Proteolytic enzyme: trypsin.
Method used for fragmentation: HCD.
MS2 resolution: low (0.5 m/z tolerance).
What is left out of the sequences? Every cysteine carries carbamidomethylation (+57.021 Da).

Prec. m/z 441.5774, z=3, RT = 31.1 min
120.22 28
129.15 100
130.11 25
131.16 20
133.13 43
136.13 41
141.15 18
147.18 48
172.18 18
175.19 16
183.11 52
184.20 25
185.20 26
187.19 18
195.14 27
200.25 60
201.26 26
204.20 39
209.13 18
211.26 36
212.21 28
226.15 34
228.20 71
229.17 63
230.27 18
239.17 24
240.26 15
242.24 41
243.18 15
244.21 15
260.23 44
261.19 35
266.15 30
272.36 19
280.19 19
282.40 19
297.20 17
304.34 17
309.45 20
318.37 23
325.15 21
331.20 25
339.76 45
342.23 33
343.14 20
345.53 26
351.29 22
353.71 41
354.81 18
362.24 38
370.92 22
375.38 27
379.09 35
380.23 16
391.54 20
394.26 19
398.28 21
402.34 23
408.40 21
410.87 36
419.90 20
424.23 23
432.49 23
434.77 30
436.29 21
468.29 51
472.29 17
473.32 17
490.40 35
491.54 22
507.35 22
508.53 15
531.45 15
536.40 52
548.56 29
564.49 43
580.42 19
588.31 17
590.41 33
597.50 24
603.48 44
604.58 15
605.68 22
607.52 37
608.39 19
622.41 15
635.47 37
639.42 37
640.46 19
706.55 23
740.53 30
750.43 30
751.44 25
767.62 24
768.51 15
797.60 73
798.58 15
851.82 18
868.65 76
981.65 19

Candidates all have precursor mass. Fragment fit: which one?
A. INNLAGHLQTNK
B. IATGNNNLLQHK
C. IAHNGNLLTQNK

A. How many b and y ions match? 19 for A, 7 for B and 13 for C.

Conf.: 99%
Interpreted peaks:
y1-H2O 129.15
y8 868.65
y7 797.60
b2 228.20
a2 200.25
y1 147.18
y5 603.48
y3 362.24
y4 490.40
b3 342.23
y6 740.53
y8++ 434.77
y10++ 548.56
y6++ 370.92
y11++ 605.68
y9 981.65
y4-H2O or b9-H2O++ 472.29
y2-NH3 244.21
y7 isotope 798.58
y5 isotope 604.58